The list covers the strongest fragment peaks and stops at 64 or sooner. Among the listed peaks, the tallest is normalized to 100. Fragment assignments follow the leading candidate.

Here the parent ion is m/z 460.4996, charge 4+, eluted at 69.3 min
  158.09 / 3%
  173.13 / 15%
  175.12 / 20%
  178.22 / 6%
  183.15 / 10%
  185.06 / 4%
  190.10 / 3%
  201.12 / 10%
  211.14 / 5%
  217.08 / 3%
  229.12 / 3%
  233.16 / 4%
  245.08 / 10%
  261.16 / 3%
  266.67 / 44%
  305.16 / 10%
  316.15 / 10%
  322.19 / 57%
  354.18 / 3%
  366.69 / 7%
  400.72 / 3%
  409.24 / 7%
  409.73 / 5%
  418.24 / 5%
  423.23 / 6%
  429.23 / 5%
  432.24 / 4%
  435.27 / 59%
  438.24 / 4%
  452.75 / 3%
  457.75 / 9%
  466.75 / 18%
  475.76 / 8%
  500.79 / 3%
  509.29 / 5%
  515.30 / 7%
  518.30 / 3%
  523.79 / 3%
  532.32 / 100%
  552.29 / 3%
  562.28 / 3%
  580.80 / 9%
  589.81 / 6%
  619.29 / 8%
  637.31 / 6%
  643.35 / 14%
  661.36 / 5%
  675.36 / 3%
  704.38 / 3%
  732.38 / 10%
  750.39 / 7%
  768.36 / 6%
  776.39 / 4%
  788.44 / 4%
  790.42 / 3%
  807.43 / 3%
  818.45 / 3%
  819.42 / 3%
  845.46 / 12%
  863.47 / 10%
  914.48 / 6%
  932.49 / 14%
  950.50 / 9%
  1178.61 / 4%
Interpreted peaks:
175.12,y_1
322.19,y_2
435.27,y_3
532.32,y_4
266.67,y_4++
661.36,y_5
776.39,y_6
637.31,b_4
750.39,b_5
863.47,b_6
432.24,b_6++
950.50,b_7
475.76,b_7++
1178.61,b_9
589.81,b_9++
158.09,y_1-NH3
305.16,y_2-NH3
418.24,y_3-NH3
515.30,y_4-NH3
643.35,y_5-H2O
354.18,b_2-H2O
619.29,b_4-H2O
732.38,b_5-H2O
366.69,b_5-H2O++
845.46,b_6-H2O
423.23,b_6-H2O++
932.49,b_7-H2O
466.75,b_7-H2O++
523.79,b_8-NH3++
580.80,b_9-H2O++
173.13,internal-LS-CO
183.15,internal-PL-CO
201.12,internal-LS
211.14,internal-PL
217.08,internal-DE-CO
229.12,internal-ID
233.16,internal-LF-CO
245.08,internal-DE
261.16,internal-LF
316.15,internal-SID
429.23,internal-LSID
Sequence: EK(gg)QHLLSIDEPLFR, confident
PTMs: a diglycine remnant of ubiquitin on K2; Molecular formula: C82H131N23O25; Error: +0.4 ppm; Matched intensity: 85%; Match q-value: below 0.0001; From protein: E3 ubiquitin-protein ligase RNF213 (RNF213, Q63HN8); Residues: 746-759; Taxon: Homo sapiens; Measured neutral mass: 1837.969 Da; Residues the ladder does not order: E1-H4

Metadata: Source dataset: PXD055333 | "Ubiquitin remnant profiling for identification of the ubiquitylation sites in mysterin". The sample was prepared from Homo sapiens. The sample: strain: HEK293T; material: cells; genotype: mysterin RZ finger mutant (H4509A) overexpression; extract: K-ε-GG ubiquitin remnant peptide enrichment. Peptides were produced with trypsin as the protease. MS/MS on Orbitrap Fusion Lumos, fragmentation by HCD.